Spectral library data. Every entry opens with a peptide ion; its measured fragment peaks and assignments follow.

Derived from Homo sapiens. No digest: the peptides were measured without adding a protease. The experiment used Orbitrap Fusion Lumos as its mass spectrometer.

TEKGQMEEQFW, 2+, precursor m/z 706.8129
```
120.081(382) (imm(F)),
129.102(223),
136.076(67),
159.091(160) (imm(W)),
188.070(722),
203.102(121) (a2),
205.097(700) (y1),
230.113(45) (internal EQ-28),
231.097(137) (b2),
240.097(75) (internal EQ-18),
258.108(86) (internal EQ),
261.090(41) (internal ME),
341.145(73),
352.165(650) (y2),
369.139(57),
387.146(55),
462.213(55) (y3-18),
467.201(114) (b8^2),
503.256(48),
518.190(43) (internal QMEE),
544.272(150) (b5),
574.268(62),
634.296(64),
657.306(53) (b6-18),
675.312(200) (b6),
703.316(68),
786.346(42) (b7-18),
797.367(63),
804.355(244) (b7),
814.345(49),
831.365(217),
905.399(63) (a8),
916.383(54),
933.396(296) (b8),
950.424(320),
978.434(192),
1026.412(56),
1043.446(181) (b9-18),
1044.435(120) (b9-17),
1061.455(999) (b9),
1145.486(45),
1163.502(164),
1173.489(55),
1180.525(69) (a10),
1182.522(150) (y9),
1190.515(133) (b10-18),
1191.498(117) (b10-17),
1208.523(610) (b10),
1257.590(44),
1371.645(42),
1383.651(151),
1412.599(57),
1466.669(92),
1484.696(336),
1556.734(42),
1613.742(64),
1614.745(94),
1631.764(659),
1696.010(45),
1742.796(230),
1759.822(447),
1853.828(74),
1870.848(115),
1888.864(225)
```
Est. probability: 0.99

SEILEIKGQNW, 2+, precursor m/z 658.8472
```
129.102(70),
159.091(227) (imm(W)),
171.076(37),
178.143(35),
188.070(197),
189.087(216) (a2),
199.180(107) (internal IL-28),
201.087(61),
205.097(133) (y1),
217.082(856) (b2),
227.175(66) (internal IL),
233.095(85),
242.186(33) (internal IK),
243.133(99) (internal EI),
261.089(125),
302.112(75) (y2-17),
302.170(33) (a3),
312.155(38) (b3-18),
319.139(96) (y2),
330.165(606) (b3),
356.217(74) (internal EIL),
390.133(48),
415.254(43) (a4),
443.249(123) (b4),
459.205(57),
469.302(41) (internal ILEI),
504.220(36) (y4),
544.295(37) (a5),
548.773(58),
554.281(64) (b5-18),
572.291(139) (b5),
615.288(48) (y5-17),
632.313(400) (y5),
636.334(34),
643.317(47),
669.392(48),
670.352(37),
685.375(52) (b6),
728.373(46) (y6-17),
745.397(526) (y6),
783.437(50),
853.457(103) (b8-17),
854.453(335),
856.424(101) (y7-18),
857.415(121) (y7-17),
866.468(49),
870.488(34) (b8),
874.439(909) (y7),
881.464(72),
942.509(36),
970.497(120) (y8-17),
982.504(35),
983.507(136),
987.523(999) (y8),
987.643(33),
998.548(104) (b9),
1084.588(49),
1100.606(323) (y9),
1112.602(117) (b10),
1113.578(271),
1115.556(43),
1242.173(34),
1299.641(65),
1315.666(201)
```
Est. probability: 0.99